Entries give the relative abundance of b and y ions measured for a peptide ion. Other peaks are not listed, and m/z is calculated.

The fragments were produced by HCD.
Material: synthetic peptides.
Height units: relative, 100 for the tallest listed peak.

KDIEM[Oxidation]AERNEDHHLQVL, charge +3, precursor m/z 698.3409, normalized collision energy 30
132.102;32% = y1
231.170;39% = y2
244.129;23% = b2
357.213;13% = b3
359.229;29% = y3
472.313;6% = y4
495.240;3% = b8++
552.261;10% = b9++
609.372;26% = y5
616.782;13% = b10++
674.296;97% = b11++
730.866;10% = y12++
742.825;97% = b12++
746.431;39% = y6
804.383;19% = y13++
811.355;71% = b13++
867.897;100% = b14++
868.905;48% = y14++
925.447;35% = y15++
931.926;42% = b15++
981.460;6% = b16++
982.960;55% = y16++

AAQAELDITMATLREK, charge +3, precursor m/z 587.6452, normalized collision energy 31
143.081;49% = b2
147.113;14% = y1
271.140;34% = b3
342.177;7% = b4
359.216;4% = y6++
424.737;12% = y7++
432.257;12% = y3
475.260;25% = y8++
531.802;27% = y9++
545.341;16% = y4
589.316;52% = y10++
645.858;51% = y11++
646.388;80% = y5
710.379;42% = y12++
717.425;77% = y6
745.898;94% = y13++
809.927;23% = y14++
845.446;6% = y15++
848.466;57% = y7
949.514;100% = y8
1062.598;28% = y9
1177.625;31% = y10
1290.709;11% = y11

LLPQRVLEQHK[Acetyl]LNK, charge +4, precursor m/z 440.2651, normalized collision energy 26
147.113;3% = y1
227.175;6% = b2
261.156;2% = y2
341.206;1% = y5++
374.240;1% = y3
478.944;1% = y11+++
511.295;100% = y12+++
544.345;3% = y4
548.990;4% = y13+++
607.854;2% = b10++
653.883;1% = y10++
681.404;2% = y5
717.912;2% = y11++
766.439;2% = y12++

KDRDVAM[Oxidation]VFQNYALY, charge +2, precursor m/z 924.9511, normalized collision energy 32
182.081;38% = y1
244.129;7% = b2
295.165;76% = y2
366.202;4% = y3
400.230;8% = b3
416.703;17% = b7++
466.237;30% = b8++
515.257;30% = b4
529.266;8% = y4
539.771;27% = b9++
603.800;48% = b10++
614.326;25% = b5
643.309;7% = y5
660.822;100% = b11++
685.363;46% = b6
742.354;81% = b12++
771.367;4% = y6
777.872;65% = b13++
803.390;11% = y13++
832.398;51% = b7
834.414;24% = b14++
931.467;47% = b8
1078.535;36% = b9
1206.594;29% = b10
1320.636;21% = b11
1483.700;8% = b12
1554.737;12% = b13

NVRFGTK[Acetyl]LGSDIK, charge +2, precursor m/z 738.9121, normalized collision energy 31
147.113;26% = y1
260.197;37% = y2
370.220;4% = b3
423.235;4% = b7++
462.256;2% = y4
479.777;4% = b8++
508.288;3% = b9++
519.277;11% = y5
551.804;2% = b10++
632.361;3% = y6
675.357;3% = b6
845.463;20% = b7
958.547;12% = b8
960.536;3% = y9
1015.568;10% = b9
1102.600;4% = b10
1107.604;4% = y10
1217.627;100% = b11
1330.711;11% = b12

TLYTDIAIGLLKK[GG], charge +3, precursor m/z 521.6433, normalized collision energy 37
215.139;42% = b2
261.156;34% = y1
308.213;5% = y4++
378.202;8% = b3
389.251;66% = y2
479.250;2% = b4
502.335;42% = y3
594.277;16% = b5
615.419;34% = y4
672.440;100% = y5
707.361;6% = b6
778.398;5% = b7
785.524;33% = y6
856.561;31% = y7
969.646;4% = y8
1084.672;8% = y9

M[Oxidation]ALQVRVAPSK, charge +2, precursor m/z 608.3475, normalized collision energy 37
147.113;46% = y1
219.080;69% = b2
234.145;40% = y2
331.198;100% = y3
332.164;42% = b3
358.200;14% = b6++
402.235;17% = y4
407.734;8% = b7++
442.769;6% = y8++
443.252;7% = b8++
460.222;5% = b4
499.311;21% = y9++
501.303;6% = y5
534.830;11% = y10++
657.404;28% = y6
715.392;12% = b6
756.473;53% = y7
814.460;8% = b7
884.531;86% = y8
885.497;61% = b8
997.615;67% = y9
1068.652;24% = y10

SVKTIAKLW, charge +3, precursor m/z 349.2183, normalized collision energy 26
187.108;22% = b2
205.097;25% = y1
208.629;2% = b4++
259.160;6% = y4++
315.203;13% = b3
315.702;2% = y5++
318.181;46% = y2
416.250;45% = b4
421.279;11% = b8++
430.274;44% = y7++
446.276;35% = y3
479.808;11% = y8++
517.313;100% = y4
529.334;8% = b5
600.372;3% = b6
630.397;11% = y5
728.466;2% = b7
731.445;18% = y6

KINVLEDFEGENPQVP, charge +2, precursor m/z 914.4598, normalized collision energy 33
116.071;89% = y1
215.139;44% = y2
356.229;33% = b3
440.250;22% = y4
455.298;78% = b4
568.382;67% = b5
697.424;67% = b6
743.365;33% = b13++
812.451;67% = b7
856.928;22% = b15++
959.520;44% = b8
1088.562;89% = b9
1145.584;44% = b10
1274.626;56% = b11
1388.669;100% = b12